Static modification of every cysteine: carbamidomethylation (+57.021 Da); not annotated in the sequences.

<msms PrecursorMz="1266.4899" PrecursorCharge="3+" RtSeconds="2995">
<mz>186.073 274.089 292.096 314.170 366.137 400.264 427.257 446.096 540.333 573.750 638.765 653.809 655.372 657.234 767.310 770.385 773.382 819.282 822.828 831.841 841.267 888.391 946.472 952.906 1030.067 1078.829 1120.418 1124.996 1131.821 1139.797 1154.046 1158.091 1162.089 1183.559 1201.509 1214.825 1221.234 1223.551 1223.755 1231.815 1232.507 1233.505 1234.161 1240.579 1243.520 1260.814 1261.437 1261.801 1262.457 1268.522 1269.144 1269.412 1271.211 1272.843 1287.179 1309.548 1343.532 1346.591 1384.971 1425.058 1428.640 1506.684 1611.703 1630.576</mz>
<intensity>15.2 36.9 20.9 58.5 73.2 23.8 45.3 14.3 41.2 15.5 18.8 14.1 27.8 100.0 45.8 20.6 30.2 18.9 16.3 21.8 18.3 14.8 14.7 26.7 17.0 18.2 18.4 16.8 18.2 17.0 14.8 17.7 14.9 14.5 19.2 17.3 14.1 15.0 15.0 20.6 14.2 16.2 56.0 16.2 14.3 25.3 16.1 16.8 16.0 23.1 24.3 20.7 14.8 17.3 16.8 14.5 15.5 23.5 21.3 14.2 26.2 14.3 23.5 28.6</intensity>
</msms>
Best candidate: LAEIIDDCVT(+79.97)S(+79.97)EEEEELEEEEEEDPEEDRK, 0.90
Modified residues: phosphorylation on T10 and phosphorylation on S11 | Elemental formula: C147H231N35O76P2S | Calculated mass: 3796.4483 Da | Explained intensity: 28% | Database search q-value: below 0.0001 | Protein: Transcriptional-regulating factor 1 (TRERF1, Q96PN7) | Position in protein: 945-974 | Organism: Homo sapiens | Precursor neutral mass: 3796.448 Da | Residues whose order the peaks leave open: L1-E3, C8-V9, T10-E15, E16-L17, P25-K30
Peak annotations: y6 (773.382) | y7 (888.391) | y9 2+ (573.750) | y12 2+ (767.310) | y13 2+ (831.841) | y15 2+ (952.906) | y21 2+ (1384.971) | b3 (314.170) | b4 (427.257) | b5 (540.333) | b6 (655.372) | b7 (770.385) | y13-H2O 2+ (822.828) | parent-NH3 3+ (1260.814)

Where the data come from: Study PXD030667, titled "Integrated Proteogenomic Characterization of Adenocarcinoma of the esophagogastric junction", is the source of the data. Organism of origin: Homo sapiens. Tissue ground in liquid nitrogen, Triton X-100 lysis, TCA precipitation, trypsin digestion; IMAC phosphopeptide enrichment for phosphoproteome; nanoElute nanoLC on 25 cm C18 column, timsTOF Pro in PASEF mode. The peptides come from proteins digested with trypsin.